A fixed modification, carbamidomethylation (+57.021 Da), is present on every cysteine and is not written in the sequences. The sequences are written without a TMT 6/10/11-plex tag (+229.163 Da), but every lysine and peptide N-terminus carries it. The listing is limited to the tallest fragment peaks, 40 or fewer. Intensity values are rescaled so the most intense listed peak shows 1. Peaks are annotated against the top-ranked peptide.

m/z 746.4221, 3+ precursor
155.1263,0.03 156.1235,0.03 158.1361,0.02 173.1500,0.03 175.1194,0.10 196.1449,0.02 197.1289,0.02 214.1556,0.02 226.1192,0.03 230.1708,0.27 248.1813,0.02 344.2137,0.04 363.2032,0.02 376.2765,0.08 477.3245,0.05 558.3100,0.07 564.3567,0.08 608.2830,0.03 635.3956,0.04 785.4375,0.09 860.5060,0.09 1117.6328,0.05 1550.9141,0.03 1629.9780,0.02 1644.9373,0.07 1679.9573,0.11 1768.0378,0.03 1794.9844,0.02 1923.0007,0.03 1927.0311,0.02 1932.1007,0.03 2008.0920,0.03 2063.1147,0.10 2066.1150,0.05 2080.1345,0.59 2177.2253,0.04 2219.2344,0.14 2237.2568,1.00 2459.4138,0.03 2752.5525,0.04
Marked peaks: y(1)+ (175.1194), whole tag (230.1708), b(1)+ (344.2137), b(3)+ (558.3100), y(6)+ (608.2830), y(10)+ (1550.9141), b(8)+ (1629.9780), y(11)+ (1679.9573), y(12)+ (1794.9844), b(12)+ (1932.1007), parent+ (2237.2568)
Leading candidate: NVDEKVKEAGSSMR - 99%
Molecular formula: C86[13C]12H168N23[15N]3O30S; Theoretical neutral mass: 2236.2454 Da; Precursor error: -0.4 ppm; Taxon: Homo sapiens; Stretches of unproven order: K5-E8, A9-S12

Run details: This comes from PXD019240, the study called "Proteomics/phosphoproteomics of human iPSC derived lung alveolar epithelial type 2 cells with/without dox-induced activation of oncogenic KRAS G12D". Origin (species): Homo sapiens. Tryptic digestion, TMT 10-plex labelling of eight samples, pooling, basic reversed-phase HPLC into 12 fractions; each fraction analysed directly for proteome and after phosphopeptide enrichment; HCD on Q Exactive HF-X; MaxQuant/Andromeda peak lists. Conditions of this sample: strain: iPSC line with NKX2-1 GFP and SFTPC tdTomato reporters; material: iPSC-derived alveolar epithelial type 2 cells; genotype: doxycycline-inducible KRAS G12D in AAVS1; extract: whole proteome; tmt mix: doxycycline vs vehicle. Digestion enzyme: trypsin. Tandem mass spectra were obtained on Q Exactive HF-X. The software merged each recognised isotope cluster into one peak at charge 1.